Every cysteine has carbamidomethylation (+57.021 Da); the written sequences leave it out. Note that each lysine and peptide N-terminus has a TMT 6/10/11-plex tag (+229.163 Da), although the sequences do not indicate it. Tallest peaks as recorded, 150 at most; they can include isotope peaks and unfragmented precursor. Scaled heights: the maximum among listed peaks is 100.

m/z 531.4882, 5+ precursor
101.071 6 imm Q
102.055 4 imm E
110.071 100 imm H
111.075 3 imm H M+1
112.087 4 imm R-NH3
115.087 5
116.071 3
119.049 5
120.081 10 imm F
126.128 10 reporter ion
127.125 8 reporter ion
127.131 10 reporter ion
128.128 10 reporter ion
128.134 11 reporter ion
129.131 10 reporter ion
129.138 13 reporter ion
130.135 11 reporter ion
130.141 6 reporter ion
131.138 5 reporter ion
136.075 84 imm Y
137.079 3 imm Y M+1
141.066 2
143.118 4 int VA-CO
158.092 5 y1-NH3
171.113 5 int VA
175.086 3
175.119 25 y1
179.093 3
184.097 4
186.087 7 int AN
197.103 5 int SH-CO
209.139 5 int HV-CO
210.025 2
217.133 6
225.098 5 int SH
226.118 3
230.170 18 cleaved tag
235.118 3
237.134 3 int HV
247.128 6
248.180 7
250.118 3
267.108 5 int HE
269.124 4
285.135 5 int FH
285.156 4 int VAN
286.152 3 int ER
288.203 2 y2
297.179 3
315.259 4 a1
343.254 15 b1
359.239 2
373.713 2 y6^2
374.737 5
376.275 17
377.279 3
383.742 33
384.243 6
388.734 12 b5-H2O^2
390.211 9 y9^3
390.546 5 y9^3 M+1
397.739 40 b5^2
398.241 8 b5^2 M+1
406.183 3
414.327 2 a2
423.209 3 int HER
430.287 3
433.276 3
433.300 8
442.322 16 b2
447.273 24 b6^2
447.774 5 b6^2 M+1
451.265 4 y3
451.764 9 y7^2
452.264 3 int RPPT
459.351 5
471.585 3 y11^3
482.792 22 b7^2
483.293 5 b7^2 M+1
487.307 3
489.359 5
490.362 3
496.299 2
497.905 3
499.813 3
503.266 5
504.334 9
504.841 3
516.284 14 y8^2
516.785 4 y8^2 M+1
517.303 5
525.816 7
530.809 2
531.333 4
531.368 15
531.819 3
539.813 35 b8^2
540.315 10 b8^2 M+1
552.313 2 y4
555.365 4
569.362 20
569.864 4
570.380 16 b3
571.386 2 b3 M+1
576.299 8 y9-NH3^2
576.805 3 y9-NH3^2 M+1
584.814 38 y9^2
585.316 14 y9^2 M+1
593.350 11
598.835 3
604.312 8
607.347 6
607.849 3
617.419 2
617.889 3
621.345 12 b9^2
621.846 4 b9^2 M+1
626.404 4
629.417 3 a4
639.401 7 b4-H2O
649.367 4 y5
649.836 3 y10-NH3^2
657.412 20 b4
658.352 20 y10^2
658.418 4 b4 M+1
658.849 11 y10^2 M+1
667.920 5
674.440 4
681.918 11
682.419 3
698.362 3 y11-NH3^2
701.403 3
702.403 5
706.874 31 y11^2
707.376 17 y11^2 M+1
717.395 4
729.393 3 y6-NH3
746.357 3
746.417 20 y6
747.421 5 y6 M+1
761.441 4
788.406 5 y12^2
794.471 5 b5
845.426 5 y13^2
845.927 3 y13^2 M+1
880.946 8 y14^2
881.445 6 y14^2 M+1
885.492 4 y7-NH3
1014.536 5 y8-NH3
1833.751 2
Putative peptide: LVQSHVANYPFHERPPTYLR
How sure: 99%
Modified residues: only the fixed ones | Chemical formula: C120[13C]4H186N33[15N]O31 | Calculated mass: 2652.4128 Da | Precursor mass error: -3.1 ppm | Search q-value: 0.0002 | Neutral mass: 2652.405 Da | Order taken from the database: none

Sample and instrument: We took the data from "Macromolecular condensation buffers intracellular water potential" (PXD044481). Organism of origin: Mus musculus. The sample: material: primary lung fibroblasts; tmt channels: control, hypoosmotic, hyperosmotic, low temperature, high temperature (duplicates) mixed in one run. Protein cleavage by trypsin. Note that the data were acquired on Q Exactive with HCD fragmentation.